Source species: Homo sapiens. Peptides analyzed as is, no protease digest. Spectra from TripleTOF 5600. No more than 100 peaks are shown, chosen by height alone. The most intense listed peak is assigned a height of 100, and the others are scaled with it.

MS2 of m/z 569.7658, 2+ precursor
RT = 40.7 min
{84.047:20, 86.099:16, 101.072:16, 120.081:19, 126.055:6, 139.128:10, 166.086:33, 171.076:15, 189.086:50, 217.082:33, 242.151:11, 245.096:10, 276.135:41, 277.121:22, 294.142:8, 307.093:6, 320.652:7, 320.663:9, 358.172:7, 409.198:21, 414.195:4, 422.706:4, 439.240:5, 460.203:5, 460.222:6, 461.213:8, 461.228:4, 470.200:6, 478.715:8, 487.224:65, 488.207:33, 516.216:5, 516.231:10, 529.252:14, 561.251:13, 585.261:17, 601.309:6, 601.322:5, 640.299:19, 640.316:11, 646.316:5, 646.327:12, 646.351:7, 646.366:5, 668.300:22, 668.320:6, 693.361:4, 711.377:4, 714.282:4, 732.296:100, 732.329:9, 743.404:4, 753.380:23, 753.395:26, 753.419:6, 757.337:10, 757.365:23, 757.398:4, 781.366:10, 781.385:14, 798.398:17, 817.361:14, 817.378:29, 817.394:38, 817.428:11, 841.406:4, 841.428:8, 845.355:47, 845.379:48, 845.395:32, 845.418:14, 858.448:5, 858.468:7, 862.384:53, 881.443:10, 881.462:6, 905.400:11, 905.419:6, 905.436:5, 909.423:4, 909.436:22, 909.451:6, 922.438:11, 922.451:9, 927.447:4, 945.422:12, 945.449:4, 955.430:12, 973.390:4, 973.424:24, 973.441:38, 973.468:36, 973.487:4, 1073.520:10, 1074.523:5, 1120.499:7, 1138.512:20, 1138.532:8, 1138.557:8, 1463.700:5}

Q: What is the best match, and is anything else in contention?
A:
- SEDRPM(+15.99)LQF (99%)

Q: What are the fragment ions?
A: 166.086 (y1), 294.142 (y2), 922.451 (y7), 217.082 (b2), 488.207 (b4), 585.261 (b5), 732.296 (b6), 845.379 (b7), 973.441 (b8), 487.224 (b8++), 276.135 (y2-H2O), 277.121 (y2-NH3), 858.448 (y7-CH4SO), 905.419 (y7-NH3), 470.200 (b4-H2O), 668.300 (b6-CH4SO), 714.282 (b6-H2O), 781.385 (b7-CH4SO), 414.195 (b7-H2O++), 909.436 (b8-CH4SO), 955.430 (b8-H2O), 478.715 (b8-NH3++), 189.086 (a2), 945.449 (a8), 561.251 (precursor-NH3++), 1138.512 (precursor), 101.072 (Q immonium), 120.081 (F immonium)